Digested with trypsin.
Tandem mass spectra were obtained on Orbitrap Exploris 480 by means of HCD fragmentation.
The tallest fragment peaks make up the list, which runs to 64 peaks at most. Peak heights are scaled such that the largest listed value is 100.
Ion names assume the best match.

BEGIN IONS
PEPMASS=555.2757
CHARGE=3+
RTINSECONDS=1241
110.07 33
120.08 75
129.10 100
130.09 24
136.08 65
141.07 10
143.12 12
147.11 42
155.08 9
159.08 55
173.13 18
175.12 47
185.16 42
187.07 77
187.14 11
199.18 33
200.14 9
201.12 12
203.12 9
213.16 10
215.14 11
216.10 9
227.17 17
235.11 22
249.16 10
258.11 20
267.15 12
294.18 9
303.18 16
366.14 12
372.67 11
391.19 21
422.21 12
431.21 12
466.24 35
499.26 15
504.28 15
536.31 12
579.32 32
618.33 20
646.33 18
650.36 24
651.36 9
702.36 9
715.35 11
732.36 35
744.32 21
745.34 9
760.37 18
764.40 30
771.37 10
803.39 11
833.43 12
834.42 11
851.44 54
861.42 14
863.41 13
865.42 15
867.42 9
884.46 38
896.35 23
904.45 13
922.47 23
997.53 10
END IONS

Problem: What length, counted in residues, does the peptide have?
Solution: Number of residues: 14.

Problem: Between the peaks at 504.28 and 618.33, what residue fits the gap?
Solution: That is a gap of 114.05, so it matches asparagine (N) (residue mass 114.04).

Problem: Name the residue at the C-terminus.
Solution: Arginine (R).

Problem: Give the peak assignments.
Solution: {"175.12": "y1", "391.19": "y3", "504.28": "y4", "618.33": "y5", "732.36": "y6", "803.39": "y7", "904.45": "y8", "499.26": "b4", "646.33": "b5", "760.37": "b6", "861.42": "b7", "431.21": "b7++", "715.35": "y6-NH3", "120.08": "b2-NH3++", "422.21": "b7-H2O++", "833.43": "a7"}

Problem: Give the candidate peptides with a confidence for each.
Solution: {"VRDQFNTANNLTDR": "99%"}

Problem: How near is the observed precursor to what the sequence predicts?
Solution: Calculation gives m/z 555.2764, hence an error of -1.3 ppm.

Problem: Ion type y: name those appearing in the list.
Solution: y1, y3, y4, y5, y6, y7 and y8.

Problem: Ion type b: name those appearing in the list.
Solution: b4, b5, b6 and b7.

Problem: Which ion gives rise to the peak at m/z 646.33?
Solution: The ion b5 accounts for m/z 646.33: the first 5 residues (VRDQF), charge 1+.